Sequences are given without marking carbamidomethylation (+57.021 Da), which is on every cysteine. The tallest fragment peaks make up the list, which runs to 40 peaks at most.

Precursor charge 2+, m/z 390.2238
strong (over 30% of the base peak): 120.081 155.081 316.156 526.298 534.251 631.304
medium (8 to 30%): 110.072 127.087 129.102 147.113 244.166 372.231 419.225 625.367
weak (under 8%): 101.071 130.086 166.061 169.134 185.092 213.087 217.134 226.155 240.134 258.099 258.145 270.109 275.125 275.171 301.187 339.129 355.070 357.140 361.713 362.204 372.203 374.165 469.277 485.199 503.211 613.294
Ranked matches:
  GPVGPAGPK (99%)
Mods: none
Chemical formula: C35H58N10O10
Monoisotopic mass: 778.4337 Da
Measured neutral mass: 778.433 Da
Order taken from the database: P5-A6
Annotated peaks:
* 526.30 = y_6
* 155.08 = b_2
* 127.09 = a_2
* 625.37 = y_7
* 129.10 = y_1-H2O
* 147.11 = y_1
* 244.17 = y_2
* 130.09 = y_1-NH3
* 469.28 = y_5
* 301.19 = y_3
* 226.16 = a_3
* 361.71 = y_8²⁺

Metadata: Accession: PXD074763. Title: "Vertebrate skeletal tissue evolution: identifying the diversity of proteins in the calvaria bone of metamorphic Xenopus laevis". Species of origin: Xenopus laevis. Recorded for this sample: material: calvaria bone (frontoparietal); time: stage NF60 (metamorphic tadpole). Protease used: trypsin. Acquired on Q Exactive HF-X with HCD.